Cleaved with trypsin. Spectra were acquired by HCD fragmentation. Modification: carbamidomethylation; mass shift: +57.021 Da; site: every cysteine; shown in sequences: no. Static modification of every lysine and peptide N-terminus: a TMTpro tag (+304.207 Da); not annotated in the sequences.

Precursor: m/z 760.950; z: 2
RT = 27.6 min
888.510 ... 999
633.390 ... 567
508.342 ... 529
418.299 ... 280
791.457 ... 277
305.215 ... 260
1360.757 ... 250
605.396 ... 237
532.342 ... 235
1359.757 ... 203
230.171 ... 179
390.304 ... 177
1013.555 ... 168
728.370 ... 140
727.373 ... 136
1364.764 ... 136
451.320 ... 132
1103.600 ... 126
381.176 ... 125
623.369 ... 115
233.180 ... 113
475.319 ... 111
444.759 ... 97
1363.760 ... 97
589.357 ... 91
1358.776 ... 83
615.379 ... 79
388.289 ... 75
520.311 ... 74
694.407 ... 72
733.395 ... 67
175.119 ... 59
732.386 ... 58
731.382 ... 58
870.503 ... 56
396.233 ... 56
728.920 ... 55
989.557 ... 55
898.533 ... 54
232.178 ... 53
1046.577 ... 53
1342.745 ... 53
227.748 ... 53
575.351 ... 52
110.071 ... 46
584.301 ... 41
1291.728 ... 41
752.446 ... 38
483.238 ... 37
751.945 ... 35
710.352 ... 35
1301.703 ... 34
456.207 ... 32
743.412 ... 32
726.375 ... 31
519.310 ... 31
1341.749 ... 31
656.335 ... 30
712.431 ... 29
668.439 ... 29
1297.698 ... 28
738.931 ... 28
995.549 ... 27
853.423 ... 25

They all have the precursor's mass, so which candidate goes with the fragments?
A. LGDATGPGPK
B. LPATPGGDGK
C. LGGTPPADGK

C, which is LGGTPPADGK. Looking at matched b and y ions, we get 6 for A, 7 for B and 17 for C.

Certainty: 0.99
Identified fragments:
whole tag: 305.215
int(PPAD): 381.176
a1: 390.304
y5^2: 396.233
b1: 418.299
y6^2: 444.759
y1: 451.320
b2: 475.319
y2: 508.342
b3: 532.342
a4: 605.396
b4-H2O: 615.379
y3: 623.369
b4: 633.390
y4: 694.407
b5-H2O: 712.431
prec-H2O^2: 751.945
prec-H2O^2 M+1: 752.446
y5: 791.457
y6-H2O: 870.503
y6: 888.510
b7: 898.533
y7: 989.557
b8-H2O: 995.549
b8: 1013.555
y8: 1046.577
y9: 1103.600